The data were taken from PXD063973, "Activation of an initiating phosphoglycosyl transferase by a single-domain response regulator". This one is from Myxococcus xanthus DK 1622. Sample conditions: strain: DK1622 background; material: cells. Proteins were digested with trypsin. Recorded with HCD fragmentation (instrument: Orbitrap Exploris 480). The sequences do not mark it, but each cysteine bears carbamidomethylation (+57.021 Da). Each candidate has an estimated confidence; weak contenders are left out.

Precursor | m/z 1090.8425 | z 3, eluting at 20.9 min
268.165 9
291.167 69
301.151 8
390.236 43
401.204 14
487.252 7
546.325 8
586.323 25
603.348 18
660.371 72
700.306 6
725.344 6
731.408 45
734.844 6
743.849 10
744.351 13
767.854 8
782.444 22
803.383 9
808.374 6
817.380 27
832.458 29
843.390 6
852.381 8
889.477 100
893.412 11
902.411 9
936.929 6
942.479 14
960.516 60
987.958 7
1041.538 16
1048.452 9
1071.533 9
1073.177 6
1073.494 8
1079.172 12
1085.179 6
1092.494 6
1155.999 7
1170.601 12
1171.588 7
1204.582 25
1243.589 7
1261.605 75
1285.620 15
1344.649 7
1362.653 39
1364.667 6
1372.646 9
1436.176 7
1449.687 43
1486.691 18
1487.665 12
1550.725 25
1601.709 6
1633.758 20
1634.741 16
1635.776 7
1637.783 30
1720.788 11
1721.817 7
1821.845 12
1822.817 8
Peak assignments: y3 +SGK = 291.167, y4 +V = 390.236, y6 +GV = 546.325, y7 +G = 603.348, y8 +G = 660.371, y9 +A = 731.408, y10 +T = 832.458, y11 +G = 889.477, y12 +A = 960.516, y14 +DE = 1204.582, y15 +G = 1261.605, y16 +T = 1362.653, y17 +S = 1449.687, y17++ = 725.344, y18 +T = 1550.725, y19 +S = 1637.783, b4 = 401.204, b6 +GK = 586.323, b8 +PV = 782.444, b9 +C = 942.479, b10 +V = 1041.538, b12 +ED = 1285.620, b13 +S = 1372.646, b14 +N = 1486.691, b14++ = 743.849, b15 +F = 1633.758, b15++ = 817.380, b16 +S = 1720.788, b17 +T = 1821.845, b22++ = 1155.999, y15-H2O = 1243.589, y16-H2O = 1344.649, b3-H2O = 268.165, b14-H2O++ = 734.844, b15-H2O++ = 808.374, b16-NH3++ = 852.381, b17-H2O++ = 902.411, prec-NH3+++ = 1085.179, int(DGK) = 301.151, b14++ M+1 = 744.351
Sequence: VSVDGKPVCVEDSNFSTSTGDEAGTAGGGVVSGK 99%
Molecular formula: C134H216N38O55S
Backbone bonds with an ion: 23 of 33
Protein match: Uncharacterized protein (MXAN_0044, Q1DG96)
Organism: Myxococcus xanthus
Order not shown by the fragments: V1-D4, G5-K6, P7-V8, E11-D12, D21-E22, G29-V30, S32-K34